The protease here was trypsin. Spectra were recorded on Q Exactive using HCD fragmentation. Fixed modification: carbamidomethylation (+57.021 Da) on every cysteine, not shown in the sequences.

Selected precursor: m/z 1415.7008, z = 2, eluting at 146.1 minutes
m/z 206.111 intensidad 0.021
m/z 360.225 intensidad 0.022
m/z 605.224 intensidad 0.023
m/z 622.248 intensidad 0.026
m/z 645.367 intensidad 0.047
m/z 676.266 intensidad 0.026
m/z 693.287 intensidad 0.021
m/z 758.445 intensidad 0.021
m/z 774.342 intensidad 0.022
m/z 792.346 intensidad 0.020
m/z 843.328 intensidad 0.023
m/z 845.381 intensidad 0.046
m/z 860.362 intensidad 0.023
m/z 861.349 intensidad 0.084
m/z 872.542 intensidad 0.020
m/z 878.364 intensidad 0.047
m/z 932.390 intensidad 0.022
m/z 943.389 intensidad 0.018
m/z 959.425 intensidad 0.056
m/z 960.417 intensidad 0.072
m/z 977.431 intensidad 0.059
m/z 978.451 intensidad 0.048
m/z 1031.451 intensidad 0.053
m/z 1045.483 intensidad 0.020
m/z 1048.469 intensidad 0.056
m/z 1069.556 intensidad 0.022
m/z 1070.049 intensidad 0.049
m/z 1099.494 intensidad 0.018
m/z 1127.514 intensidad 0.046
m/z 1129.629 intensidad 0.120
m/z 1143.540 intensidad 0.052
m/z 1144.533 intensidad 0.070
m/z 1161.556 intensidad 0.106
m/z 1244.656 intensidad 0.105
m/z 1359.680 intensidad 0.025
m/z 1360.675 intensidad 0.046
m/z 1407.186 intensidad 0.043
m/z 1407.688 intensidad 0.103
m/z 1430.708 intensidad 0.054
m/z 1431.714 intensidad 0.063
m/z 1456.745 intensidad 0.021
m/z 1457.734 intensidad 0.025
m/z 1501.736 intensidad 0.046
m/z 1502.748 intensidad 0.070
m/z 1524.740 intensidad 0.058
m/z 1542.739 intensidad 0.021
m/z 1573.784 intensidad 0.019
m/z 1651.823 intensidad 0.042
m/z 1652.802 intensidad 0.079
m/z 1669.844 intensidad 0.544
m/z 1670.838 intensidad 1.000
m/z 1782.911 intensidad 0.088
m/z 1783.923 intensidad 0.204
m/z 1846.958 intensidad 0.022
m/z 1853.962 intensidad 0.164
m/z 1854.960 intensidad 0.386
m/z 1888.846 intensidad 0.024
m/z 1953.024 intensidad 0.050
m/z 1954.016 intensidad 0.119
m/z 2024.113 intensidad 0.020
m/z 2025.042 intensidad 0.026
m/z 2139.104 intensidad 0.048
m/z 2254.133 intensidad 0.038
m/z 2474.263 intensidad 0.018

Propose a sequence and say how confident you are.
GQATGYDNAVALPAAADDEEIIRENVK
Probability: 98%
Competing matches: none

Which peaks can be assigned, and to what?
360.225 (y3 +NVK); 645.367 (y5 +RE); 758.445 (y6 +I); 1129.629 (y9 +EEI); 1244.656 (y10 +D); 1359.680 (y11 +D); 1430.708 (y12 +A); 1501.736 (y13 +A); 1669.844 (y15 +PA); 1782.911 (y16 +L); 1853.962 (y17 +A); 1953.024 (y18 +V); 1069.556 (y20^2 +NA); 693.287 (b7); 878.364 (b9 +NA); 977.431 (b10 +V); 1048.469 (b11 +A); 1161.556 (b12 +L); 1651.823 (y15-H2O); 1652.802 (y15-NH3); 676.266 (b7-NH3); 860.362 (b9-H2O); 861.349 (b9-NH3); 959.425 (b10-H2O); 960.417 (b10-NH3); 1031.451 (b11-NH3); 1143.540 (b12-H2O); 1144.533 (b12-NH3); 1407.186 (p-NH3^2); 1070.049 (y20^2+i); 1407.688 (p-NH3^2+i); 1431.714 (y12+i); 1502.748 (y13+i); 1670.838 (y15+i)

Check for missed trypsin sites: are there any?
Yes, 1; the enzyme did not cut after R23.

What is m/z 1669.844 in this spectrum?
Ion: y15. m/z: 1669.844. Corresponds to the last 15 residues (PAAADDEEIIRENVK), charge 1+.

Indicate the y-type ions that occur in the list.
y3, y5, y6, y9, y10, y11, y12, y13, y15, y16, y17, y18 and y20.